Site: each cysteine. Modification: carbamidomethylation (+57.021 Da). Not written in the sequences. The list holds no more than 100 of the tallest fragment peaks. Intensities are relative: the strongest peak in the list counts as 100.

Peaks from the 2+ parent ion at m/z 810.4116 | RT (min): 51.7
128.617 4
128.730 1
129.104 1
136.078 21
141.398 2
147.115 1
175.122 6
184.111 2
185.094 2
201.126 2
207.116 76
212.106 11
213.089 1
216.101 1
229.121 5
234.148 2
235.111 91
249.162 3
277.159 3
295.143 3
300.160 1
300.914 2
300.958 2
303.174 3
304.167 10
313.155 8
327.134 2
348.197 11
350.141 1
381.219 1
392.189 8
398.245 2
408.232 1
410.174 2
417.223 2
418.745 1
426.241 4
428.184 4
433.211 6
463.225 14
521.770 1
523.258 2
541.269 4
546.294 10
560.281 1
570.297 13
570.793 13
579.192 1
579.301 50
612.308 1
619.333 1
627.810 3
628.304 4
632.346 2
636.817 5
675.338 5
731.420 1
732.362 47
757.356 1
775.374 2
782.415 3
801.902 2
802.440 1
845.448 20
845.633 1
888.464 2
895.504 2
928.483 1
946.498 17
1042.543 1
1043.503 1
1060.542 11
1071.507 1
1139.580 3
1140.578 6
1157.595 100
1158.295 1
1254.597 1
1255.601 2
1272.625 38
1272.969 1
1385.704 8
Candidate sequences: {"AYIDPNTLGELEER": 0.99}
PTMs: none | Formula: C70H110N18O26 | Share of listed intensity explained: 92% | Protein: Small ribosomal subunit protein uS5 (rpsE, A0A1D2L5F4) | Species: Brochothrix thermosphacta
Peak annotations:
1157.595 y10
235.111 b2
207.116 a2
579.301 y10^2
732.362 y6
1272.625 y11
136.078 immonium Y
845.448 y7
946.498 y8
463.225 b4
570.793 y10-NH3^2
570.297 y10-H2O^2
1060.542 y9
348.197 b3
212.106 internal PN
304.167 y2
546.294 y4
1385.704 y12
313.155 internal PNT
392.189 internal YID
433.211 y3
1140.578 y10-NH3
175.122 y1
636.817 y11^2
229.121 internal ID
675.338 y5
628.304 y11-NH3^2
428.184 internal DPNT
426.241 internal PNTL
249.162 internal YI-CO
295.143 internal PNT-H2O
1139.580 y10-H2O
627.810 y11-H2O^2
277.159 internal YI
775.374 b7
201.126 internal ID-CO
327.134 internal DPN
801.902 precursor-NH3^2
1255.601 y11-NH3
184.111 internal PN-CO
185.094 internal DP-CO
888.464 b8
612.308 internal PNTLGE
213.089 internal DP
521.770 y9-H2O^2
216.101 internal NT
560.281 b5
928.483 y8-H2O
300.160 internal LGE
757.356 b7-H2O
Probable second peptide in the scan: KFDAAVVANADNTSELYSQAVSK (3+), giving y1 147.115, y2 234.148, b6 632.346, b7 731.420, y7 782.415, y8 895.504

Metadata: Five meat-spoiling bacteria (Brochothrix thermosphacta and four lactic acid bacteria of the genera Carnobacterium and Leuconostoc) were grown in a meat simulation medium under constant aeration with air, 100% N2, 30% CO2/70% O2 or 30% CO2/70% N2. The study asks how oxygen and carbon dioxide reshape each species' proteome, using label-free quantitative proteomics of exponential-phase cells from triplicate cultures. Recorded for this sample: material: bacterial cells; medium: meat simulation medium; time: exponential growth phase. Proteolysis was carried out with trypsin. Mass spectrometer Q Exactive HF-X, fragmentation HCD.